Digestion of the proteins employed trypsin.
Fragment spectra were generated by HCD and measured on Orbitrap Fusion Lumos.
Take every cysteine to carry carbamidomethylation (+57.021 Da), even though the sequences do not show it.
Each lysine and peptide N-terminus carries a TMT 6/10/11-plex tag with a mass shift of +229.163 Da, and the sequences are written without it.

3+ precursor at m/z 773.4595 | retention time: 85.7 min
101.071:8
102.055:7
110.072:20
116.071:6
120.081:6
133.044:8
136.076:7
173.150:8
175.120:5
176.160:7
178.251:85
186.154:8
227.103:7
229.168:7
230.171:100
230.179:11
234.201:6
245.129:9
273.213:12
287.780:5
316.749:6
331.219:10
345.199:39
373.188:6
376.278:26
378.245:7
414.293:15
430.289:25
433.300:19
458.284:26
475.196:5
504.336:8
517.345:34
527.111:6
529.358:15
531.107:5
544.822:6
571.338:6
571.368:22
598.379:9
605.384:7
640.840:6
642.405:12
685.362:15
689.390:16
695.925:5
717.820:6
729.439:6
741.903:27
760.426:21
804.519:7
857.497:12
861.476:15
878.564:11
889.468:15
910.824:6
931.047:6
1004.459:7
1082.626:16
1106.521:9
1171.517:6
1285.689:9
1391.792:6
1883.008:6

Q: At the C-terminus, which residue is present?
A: Lysine (K)

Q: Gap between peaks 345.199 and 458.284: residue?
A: A residue mass of 113.084, that of leucine or isoleucine (L/I), matches the observed gap of 113.085.

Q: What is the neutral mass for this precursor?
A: Computed: 2317.357 Da. Method: (m/z − 1.00728) × 3.

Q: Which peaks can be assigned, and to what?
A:
ion	m/z
y1 +K	376.278
y2 +G	433.300
y3 +A	504.336
y4 +T	605.384
y6^2 +AK	517.345
y9^2 +EID	695.925
y14^2	931.047
b1 +D	345.199
b2 +I	458.284
b3 +L	571.368
b4 +A	642.405
b5 +S	729.439
b6 +Q	857.497
b10	1285.689
a2	430.289
immonium Q	101.071
immonium E	102.055
tag ion	230.171

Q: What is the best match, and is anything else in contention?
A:
1) DILASQAEIDAKTAGK (confidence 0.99)

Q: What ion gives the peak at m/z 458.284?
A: m/z 458.284 represents b2, namely the first 2 residues (DI), charge 1+.